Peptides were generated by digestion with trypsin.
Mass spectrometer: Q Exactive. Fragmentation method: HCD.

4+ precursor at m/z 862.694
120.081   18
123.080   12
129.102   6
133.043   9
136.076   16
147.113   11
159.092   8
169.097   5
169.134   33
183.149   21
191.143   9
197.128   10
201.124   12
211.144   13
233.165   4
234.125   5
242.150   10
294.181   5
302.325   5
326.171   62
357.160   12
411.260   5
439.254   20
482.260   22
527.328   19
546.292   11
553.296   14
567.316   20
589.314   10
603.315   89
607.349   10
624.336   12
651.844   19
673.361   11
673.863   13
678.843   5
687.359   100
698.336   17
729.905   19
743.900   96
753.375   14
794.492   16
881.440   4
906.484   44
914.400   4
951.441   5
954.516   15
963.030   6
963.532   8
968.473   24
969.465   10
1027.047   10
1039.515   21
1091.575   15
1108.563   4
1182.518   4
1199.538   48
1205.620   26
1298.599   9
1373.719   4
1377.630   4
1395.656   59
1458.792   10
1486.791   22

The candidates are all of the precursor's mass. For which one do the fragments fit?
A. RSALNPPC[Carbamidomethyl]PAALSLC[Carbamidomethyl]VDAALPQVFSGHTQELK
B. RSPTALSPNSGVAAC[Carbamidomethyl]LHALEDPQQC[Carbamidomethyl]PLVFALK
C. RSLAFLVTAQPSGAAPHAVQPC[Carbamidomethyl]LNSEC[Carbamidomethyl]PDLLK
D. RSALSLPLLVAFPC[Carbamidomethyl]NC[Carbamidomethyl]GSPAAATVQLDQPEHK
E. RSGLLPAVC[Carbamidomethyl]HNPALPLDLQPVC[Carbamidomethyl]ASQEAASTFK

Which one? E, RSGLLPAVC[Carbamidomethyl]HNPALPLDLQPVC[Carbamidomethyl]ASQEAASTFK.

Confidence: 0.99
Fragment matches: 120.081 = immonium F, 129.102 = y1-H2O, 133.043 = immonium C(cam), 147.113 = y1, 169.097 = internal PA, 169.134 = internal PV-CO, 183.149 = internal LP-CO, 197.128 = internal PV, 211.144 = internal LP, 242.150 = internal LQ, 294.181 = y2, 326.171 = internal PLD, 357.160 = internal PVC[Carbamidomethyl], 439.254 = internal LPLD, 482.260 = y4, 527.328 = b5, 546.292 = b10 2+, 553.296 = y5, 567.316 = internal PLDLQ, 603.315 = b11 2+, 607.349 = b6-NH3, 624.336 = y6, 651.844 = b12 2+, 678.843 = b13-NH3 2+, 687.359 = b13 2+, 698.336 = y13 2+, 743.900 = b14 2+, 753.375 = y7, 794.492 = b8, 881.440 = y8, 906.484 = b17 2+, 951.441 = y9-NH3, 954.516 = b9, 963.030 = b18 2+, 963.532 = b18 2+ 13C, 968.473 = y9, 1027.047 = b19 2+, 1039.515 = y10, 1091.575 = b10, 1182.518 = y11-NH3, 1199.538 = y11, 1205.620 = b11, 1298.599 = y12, 1373.719 = b13, 1377.630 = y13-H2O, 1395.656 = y13, 1458.792 = a14, 1486.791 = b14